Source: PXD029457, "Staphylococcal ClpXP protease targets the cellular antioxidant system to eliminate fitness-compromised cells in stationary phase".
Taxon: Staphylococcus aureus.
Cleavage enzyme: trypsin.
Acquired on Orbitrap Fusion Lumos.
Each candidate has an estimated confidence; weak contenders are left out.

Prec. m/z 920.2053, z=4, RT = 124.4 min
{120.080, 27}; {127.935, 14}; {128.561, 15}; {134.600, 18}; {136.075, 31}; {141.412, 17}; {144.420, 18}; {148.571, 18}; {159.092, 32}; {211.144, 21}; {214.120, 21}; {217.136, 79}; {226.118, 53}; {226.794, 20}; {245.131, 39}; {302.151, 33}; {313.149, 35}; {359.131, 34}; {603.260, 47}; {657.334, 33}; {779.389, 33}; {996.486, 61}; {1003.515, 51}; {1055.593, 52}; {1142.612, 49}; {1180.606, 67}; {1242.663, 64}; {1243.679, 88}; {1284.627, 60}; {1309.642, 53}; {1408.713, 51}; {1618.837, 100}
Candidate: MLGWDPQSPVPINDHGDTVPIVEALTSHFEFTK
Certainty: 90%
Alternative assignments: -
Modified residues: none | Explained intensity: 52% | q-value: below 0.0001
Fragment ions:
Imm-F	120.080
Imm-W	159.092
internal-PI	211.144
a2	217.136
internal-PQ	226.118
b2	245.131
b3	302.151
internal-PQS	313.149
b5	603.260
y8	996.486
y10	1180.606
y11	1309.642
y12	1408.713
y14	1618.837